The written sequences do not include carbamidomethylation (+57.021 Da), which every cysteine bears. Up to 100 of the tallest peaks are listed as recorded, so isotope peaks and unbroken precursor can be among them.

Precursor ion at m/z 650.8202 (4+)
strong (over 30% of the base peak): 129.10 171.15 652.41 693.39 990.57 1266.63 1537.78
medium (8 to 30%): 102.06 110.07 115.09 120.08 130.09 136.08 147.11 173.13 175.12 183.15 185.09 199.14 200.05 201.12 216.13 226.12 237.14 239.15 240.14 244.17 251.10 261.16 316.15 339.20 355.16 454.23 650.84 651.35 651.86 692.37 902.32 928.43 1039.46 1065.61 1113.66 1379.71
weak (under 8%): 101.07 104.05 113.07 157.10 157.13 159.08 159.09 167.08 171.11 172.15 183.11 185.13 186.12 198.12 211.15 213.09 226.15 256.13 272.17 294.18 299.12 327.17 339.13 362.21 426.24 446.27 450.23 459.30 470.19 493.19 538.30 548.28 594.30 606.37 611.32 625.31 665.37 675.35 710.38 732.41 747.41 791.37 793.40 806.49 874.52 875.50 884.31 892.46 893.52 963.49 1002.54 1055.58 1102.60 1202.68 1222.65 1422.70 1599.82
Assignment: QKPQEVPQENGMEDPSISFSKPK - 99%
Chemical formula: C112H178N30O39S | Monoisotopic mass: 2599.2588 Da | Precursor mass error: -2.7 ppm | Bond coverage: 11 of 22 | Species: Homo sapiens | Precursor neutral mass: 2599.252 Da | Stretches of unproven order: Q1-E5, P7-N10, G11-D14, S20-K21
Identified fragments: 101.07 a1, 102.06 immonium E, 104.05 immonium M, 120.08 immonium F, 129.10 y1-H2O, 130.09 y1-NH3, 147.11 y1, 239.15 b2-H2O, 240.14 b2-NH3, 244.17 y2, 355.16 int. PQE, 454.23 int. PQEV, 459.30 y4, 594.30 b5-NH3, 606.37 y5, 611.32 b5, 692.37 b6-H2O, 693.39 y6, 710.38 b6, 806.49 y7, 875.50 y8-H2O, 893.52 y8, 990.57 y9, 1422.70 y13

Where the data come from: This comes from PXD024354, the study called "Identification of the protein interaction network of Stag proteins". organism=Homo sapiens. Enzyme used for proteolysis: trypsin. Instrument used: Q Exactive. The software merged each recognised isotope cluster into one peak at charge 1.